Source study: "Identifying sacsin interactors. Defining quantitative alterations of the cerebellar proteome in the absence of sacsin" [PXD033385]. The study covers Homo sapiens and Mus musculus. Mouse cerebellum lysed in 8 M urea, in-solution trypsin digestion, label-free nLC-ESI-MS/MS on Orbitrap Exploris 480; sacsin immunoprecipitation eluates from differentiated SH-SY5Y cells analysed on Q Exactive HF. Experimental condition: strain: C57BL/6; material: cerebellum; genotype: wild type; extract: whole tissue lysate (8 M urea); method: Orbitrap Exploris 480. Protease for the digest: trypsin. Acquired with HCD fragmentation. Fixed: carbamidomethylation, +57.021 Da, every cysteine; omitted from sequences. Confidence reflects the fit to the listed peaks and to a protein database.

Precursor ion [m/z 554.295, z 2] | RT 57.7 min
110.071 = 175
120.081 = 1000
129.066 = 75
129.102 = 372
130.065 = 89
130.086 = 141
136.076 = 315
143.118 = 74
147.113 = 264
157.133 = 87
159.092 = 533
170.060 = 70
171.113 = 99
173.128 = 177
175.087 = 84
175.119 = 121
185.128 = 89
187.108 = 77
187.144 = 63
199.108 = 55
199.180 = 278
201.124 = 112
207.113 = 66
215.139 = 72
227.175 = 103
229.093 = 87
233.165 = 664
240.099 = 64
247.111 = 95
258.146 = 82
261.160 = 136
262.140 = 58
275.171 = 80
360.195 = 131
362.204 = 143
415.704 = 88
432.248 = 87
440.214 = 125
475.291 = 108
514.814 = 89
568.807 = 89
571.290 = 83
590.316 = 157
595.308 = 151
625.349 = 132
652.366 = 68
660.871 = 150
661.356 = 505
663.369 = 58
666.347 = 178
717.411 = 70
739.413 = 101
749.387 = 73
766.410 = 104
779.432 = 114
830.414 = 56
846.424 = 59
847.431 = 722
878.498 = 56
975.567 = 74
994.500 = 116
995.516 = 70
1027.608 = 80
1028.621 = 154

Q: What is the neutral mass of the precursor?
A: Neutral mass: 1106.575 Da; formula: (m/z − 1.00728) × 2.

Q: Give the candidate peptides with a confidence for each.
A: {"LFWADLSQK": "99%"}

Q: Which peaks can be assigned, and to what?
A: 147.113 (y1), 275.171 (y2), 362.204 (y3), 475.291 (y4), 590.316 (y5), 661.356 (y6), 847.431 (y7), 994.500 (y8), 261.160 (b2), 129.102 (y1-H2O), 130.086 (y1-NH3), 258.146 (y2-NH3), 830.414 (y7-NH3), 415.704 (y7-NH3++), 233.165 (a2), 173.128 (internal LS-CO), 201.124 (internal LS), 120.081 (imm(F)), 159.092 (imm(W))